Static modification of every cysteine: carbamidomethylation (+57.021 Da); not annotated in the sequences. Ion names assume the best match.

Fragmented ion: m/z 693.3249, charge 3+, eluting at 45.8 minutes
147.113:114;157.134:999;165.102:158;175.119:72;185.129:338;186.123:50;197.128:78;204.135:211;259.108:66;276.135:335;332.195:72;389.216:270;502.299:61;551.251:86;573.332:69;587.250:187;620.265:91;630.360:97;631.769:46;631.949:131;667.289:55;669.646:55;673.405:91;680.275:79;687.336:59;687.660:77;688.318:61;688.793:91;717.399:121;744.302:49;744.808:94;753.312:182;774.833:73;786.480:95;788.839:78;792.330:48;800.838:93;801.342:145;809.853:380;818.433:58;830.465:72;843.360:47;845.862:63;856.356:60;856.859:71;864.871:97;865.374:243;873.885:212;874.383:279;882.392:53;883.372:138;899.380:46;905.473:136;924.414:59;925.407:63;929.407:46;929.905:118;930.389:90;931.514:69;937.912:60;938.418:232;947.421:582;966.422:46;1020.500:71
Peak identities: none made
Likeliest peptide: no confident match
Observed mass: 2076.953 Da

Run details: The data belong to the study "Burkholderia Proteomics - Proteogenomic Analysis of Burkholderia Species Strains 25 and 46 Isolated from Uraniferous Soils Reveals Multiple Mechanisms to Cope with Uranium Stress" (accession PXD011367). Taxonomy: Burkholderia sp. H5.7(2011). Recorded for this sample: strain: SRS-46; genome: SAMN08567954; material: cells; treatment: untreated (no uranium); dose: 0 µM uranium; time: 1 day; medium: 4 M medium with 0.04% yeast extract. Proteins were cut into peptides with trypsin. Acquired on Q Exactive.